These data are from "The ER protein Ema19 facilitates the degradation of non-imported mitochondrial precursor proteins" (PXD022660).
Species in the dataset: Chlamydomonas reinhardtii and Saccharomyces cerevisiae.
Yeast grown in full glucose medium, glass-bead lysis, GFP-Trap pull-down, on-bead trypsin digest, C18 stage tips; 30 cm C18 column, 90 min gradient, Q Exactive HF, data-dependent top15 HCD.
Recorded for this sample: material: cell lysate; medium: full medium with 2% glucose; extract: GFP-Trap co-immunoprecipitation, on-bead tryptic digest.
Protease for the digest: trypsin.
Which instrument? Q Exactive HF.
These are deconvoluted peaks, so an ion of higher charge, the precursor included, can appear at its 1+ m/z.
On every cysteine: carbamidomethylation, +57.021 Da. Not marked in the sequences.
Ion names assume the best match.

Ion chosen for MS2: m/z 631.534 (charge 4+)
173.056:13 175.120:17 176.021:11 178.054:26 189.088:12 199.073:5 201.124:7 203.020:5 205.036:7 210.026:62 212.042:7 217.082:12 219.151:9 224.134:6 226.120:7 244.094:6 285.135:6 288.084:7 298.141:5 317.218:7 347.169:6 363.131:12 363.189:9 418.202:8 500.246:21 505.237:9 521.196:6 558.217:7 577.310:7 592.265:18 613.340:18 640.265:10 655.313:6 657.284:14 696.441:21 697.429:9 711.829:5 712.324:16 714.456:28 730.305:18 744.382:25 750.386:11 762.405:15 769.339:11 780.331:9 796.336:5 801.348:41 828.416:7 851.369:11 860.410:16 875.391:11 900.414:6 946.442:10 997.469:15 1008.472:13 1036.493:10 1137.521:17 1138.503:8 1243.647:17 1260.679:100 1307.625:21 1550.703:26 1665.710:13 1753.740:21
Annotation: 363.189 is y3; 500.246 is y4; 613.340 is y5; 750.386 is y6; 1008.472 is y8; 1137.521 is y9; 1307.625 is y11; 711.829 is y12^2; 769.339 is y13^2; 1753.740 is y15; 657.284 is b6; 640.265 is b6-NH3
Proposed peptide: VNNEEAISEDDGIEEEHIHSEK
Conf.: high, 99%
Close rivals: none close
Matched intensity: 19%; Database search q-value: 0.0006; Organism: Saccharomyces cerevisiae; Order taken from the database: V1-A6, S8-E9, G12-I13, S20-K22